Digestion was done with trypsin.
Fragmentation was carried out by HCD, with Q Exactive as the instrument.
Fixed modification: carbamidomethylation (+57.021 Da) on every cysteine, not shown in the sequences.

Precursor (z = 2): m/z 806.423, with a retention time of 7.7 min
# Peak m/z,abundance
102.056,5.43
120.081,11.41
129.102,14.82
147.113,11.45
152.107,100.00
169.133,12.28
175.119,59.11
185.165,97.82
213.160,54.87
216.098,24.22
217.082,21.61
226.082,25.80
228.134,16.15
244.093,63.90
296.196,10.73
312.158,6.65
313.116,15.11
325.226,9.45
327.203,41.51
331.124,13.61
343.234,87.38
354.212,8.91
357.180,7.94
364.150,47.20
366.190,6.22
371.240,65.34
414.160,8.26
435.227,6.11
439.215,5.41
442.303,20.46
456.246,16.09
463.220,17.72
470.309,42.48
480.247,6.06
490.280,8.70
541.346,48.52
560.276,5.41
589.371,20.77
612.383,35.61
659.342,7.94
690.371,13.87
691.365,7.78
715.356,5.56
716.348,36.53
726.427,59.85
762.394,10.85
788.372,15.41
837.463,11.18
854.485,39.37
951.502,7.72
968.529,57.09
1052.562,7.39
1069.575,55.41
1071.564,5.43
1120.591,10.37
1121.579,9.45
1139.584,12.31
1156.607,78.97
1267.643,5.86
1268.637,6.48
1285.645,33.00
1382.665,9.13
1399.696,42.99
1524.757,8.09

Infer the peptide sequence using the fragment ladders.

The 2+ precursor at m/z 806.423 corresponds to a neutral mass of 1610.831 Da.

The y-ion series, read from the C-terminus, with a start of 19.018 (water plus a proton):
y1 175.119: +156.101 = R
y ion 371.240: +196.121 = possibly P + V
y ion 470.309: +99.069 = V
y ion 541.346: +71.037 = A
y ion 612.383: +71.037 = A
y ion 726.427: +114.044 = N
y ion 854.485: +128.058 = Q
y ion 968.529: +114.044 = N
y ion 1069.575: +101.046 = T
y ion 1156.607: +87.032 = S
y ion 1285.645: +129.038 = E
y ion 1399.696: +114.051 = N
Subtracting the last y ion from MH+: 212.14 = possibly L/I + V

Starting from a proton (1.007), the b series reads from the N-terminus:
b2 213.160: +212.153 = possibly L/I + V
b3 327.203: +114.043 = N
b4 456.246: +129.043 = E

Putting the steps together: [gap 212.153]NESTNQNAAV[gap 196.121]R. This is not a full sequence.

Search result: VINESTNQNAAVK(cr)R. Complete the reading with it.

Gap 212.153 -> VI (212.152)
Gap 196.121 -> K(cr) (196.121)
Whole peptide: calculated 1610.838 Da, measured 1610.831.

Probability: 99%
Fragment ions: 185.165 a2, 1156.607 y10, 371.240 y2, 244.093 NE internal, 726.427 y6, 175.119 y1, 968.529 y8, 1069.575 y9, 213.160 b2, 541.346 y4, 1399.696 y12, 470.309 y3, 327.203 b3, 854.485 y7, 612.383 y5, 1285.645 y11, 226.082 NE-H2O internal, 216.098 TN internal, 217.082 ES internal, 228.134 IN internal, 456.246 b4, 313.116 NES-H2O internal, 331.124 NES internal, 1139.584 y10-NH3, 837.463 y7-NH3, 296.196 VK(cr) internal, 1382.665 y12-NH3, 354.212 y2-NH3, 357.180 INE internal, 951.502 y8-NH3, 1268.637 y11-H2O M+1, 1267.643 y11-H2O, 102.056 imm. E, 439.215 b4-NH3